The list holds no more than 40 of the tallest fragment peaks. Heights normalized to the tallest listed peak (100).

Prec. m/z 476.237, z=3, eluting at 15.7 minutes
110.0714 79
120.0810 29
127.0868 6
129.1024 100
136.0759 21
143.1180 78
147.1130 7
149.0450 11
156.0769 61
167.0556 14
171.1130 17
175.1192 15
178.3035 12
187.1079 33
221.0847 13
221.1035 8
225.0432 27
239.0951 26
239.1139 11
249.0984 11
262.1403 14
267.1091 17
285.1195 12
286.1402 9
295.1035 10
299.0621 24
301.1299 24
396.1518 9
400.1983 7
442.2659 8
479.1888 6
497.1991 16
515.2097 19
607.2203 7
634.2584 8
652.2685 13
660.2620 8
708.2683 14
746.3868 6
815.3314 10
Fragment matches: 156.0769: y1; 285.1195: y2; 515.2097: y4; 652.2685: y5; 815.3314: y6; 171.1130: b2; 286.1402: b3; 267.1091: y2-H2O; 396.1518: y3-H2O; 497.1991: y4-H2O; 634.2584: y5-H2O; 143.1180: a2; 221.1035: internal-HT-H2O; 239.1139: internal-HT; 301.1299: internal-YH; 400.1983: internal-VYH; 442.2659: internal-VDVK; 110.0714: imm(H); 136.0759: imm(Y)
Assignment: AVDVKVYHTEEH [firm, 99%]
Modified residues: none
Theoretical neutral mass: 1425.6888 Da
Share of listed intensity explained: 52%
Bond coverage: 7 of 11
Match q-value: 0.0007
Species: Scylla paramamosain
Measured neutral mass: 1425.689 Da
Residues whose order the peaks leave open: A1-V2, V4-V6, T9-E10

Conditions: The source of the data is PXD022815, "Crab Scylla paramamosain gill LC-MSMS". The sample derives from Scylla paramamosain. Proteins were cut into peptides with trypsin. Measured on Orbitrap Fusion Lumos (HCD).